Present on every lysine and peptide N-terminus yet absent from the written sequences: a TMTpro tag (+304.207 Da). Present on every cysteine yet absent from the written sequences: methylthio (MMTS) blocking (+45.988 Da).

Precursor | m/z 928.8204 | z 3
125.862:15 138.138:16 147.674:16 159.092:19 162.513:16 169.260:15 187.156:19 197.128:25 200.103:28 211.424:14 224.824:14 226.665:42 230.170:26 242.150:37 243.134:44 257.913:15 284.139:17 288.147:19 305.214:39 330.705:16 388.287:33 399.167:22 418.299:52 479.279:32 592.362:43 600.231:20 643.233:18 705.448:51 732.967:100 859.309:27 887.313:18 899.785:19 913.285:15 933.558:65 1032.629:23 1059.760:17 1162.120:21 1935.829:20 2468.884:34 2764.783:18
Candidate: SSILLDVKPWDDETDMAQL
Chance of being right: 90%
Also possible: none
Modified residues: only the fixed ones | Chemical formula: C111[13C]14H200N24[15N]4O40S | Bonds covered: 7 of 18 | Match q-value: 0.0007 | Taxon: Homo sapiens | Order taken from the database: S1-S2, L5-D6, P9-D15, M16-L19
Ions assigned:
159.092: immonium W
242.150: y2-H2O
243.134: y2-NH3
305.214: whole tag
399.167: internal PWD
479.279: b2
592.362: b3
643.233: internal PWDDE
705.448: b4
732.967: b8²⁺
933.558: b6
1032.629: b7
1162.120: b15²⁺

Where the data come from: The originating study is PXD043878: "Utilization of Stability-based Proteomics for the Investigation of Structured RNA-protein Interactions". Organism: Homo sapiens. Recorded for this sample: strain: LNCaP; material: nuclear lysate. Digest: trypsin. Setup: Orbitrap Exploris 480, HCD.